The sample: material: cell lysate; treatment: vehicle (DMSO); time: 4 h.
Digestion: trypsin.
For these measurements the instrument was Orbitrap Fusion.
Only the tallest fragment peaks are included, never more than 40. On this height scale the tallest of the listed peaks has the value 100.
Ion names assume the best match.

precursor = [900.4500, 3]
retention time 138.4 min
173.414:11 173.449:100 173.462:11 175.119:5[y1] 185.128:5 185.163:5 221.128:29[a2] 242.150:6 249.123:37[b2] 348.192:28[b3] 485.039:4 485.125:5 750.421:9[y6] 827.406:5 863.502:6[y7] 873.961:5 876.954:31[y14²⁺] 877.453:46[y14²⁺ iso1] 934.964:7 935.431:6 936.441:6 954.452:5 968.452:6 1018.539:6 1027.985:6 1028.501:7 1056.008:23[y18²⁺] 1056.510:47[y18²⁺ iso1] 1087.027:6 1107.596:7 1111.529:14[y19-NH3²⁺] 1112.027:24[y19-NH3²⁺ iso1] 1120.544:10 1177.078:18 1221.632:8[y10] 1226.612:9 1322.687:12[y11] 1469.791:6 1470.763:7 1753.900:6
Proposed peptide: TFVLQGGEDPWFTDDKIAYLVER
Confidence: highly likely
Modifications: none
Chemical formula: C125H183N29O38
Error: +0.1 ppm
Cleavages seen: 9 of 22
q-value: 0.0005
From protein: [FeFe] hydrogenase H-cluster radical SAM maturase HydE (hydE, A0ABV1D6Z1)
Organism: Enterocloster hominis
Neutral mass: 2698.328 Da
Order not shown by the fragments: T1-F2, L4-Q5, G6-D9, P10-F12, D14-K16, A18-E22